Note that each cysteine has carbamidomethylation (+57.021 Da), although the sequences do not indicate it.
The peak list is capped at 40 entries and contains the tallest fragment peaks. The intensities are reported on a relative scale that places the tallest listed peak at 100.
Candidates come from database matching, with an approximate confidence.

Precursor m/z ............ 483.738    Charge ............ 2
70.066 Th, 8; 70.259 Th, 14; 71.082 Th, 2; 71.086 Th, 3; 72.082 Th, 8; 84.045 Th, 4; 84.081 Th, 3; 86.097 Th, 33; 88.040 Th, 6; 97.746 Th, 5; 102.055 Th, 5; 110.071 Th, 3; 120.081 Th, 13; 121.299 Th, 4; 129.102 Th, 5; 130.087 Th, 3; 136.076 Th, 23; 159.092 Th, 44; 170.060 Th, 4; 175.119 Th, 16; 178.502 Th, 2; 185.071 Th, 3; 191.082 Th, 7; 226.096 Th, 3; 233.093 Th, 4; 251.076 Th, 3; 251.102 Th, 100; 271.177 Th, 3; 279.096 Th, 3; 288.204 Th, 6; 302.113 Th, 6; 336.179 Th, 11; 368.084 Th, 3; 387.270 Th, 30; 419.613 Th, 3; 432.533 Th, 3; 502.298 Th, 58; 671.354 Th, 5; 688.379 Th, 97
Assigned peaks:
251.102 → a(2)
688.379 → y(5)
502.298 → y(4)
159.092 → imm W
86.097 → imm L/I
387.270 → y(3)
136.076 → imm Y
175.119 → y(1)
336.179 → y(5)-NH3^2+
72.082 → imm V
88.040 → a(1)
302.113 → int. WD
288.204 → y(2)
671.354 → y(5)-NH3
279.096 → b(2)
271.177 → y(2)-NH3
Call: DYWDVIR (0.99)
Modifications: none | Elemental formula: C45H63N11O13 | Monoisotopic mass: 965.4607 Da | Share of listed intensity explained: 81% | Bond coverage: 5 of 6 | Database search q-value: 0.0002 | Protein match: beta-galactosidase (BKM63_11295, A0A1J7BU21) | Protein positions: 562-568 | Taxon: Flavobacterium johnsoniae | Neutral mass: 965.461 Da | Order not shown by the fragments: D1-Y2

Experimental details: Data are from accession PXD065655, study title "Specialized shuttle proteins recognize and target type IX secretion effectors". Taxon: Flavobacterium johnsoniae. Recorded for this sample: strain: CJ1827 (streptomycin-resistant derivative of ATCC 17061); material: cell lysate; medium: Casitone Yeast Extract (CYE); extract: anti-GFP co-immunoprecipitation after DSSO cross-linking. The protein sample was treated with trypsin for digestion. These spectra were measured on Q Exactive Plus. Fragment m/z values are singly charged equivalents where a charge could be assigned, and as recorded otherwise.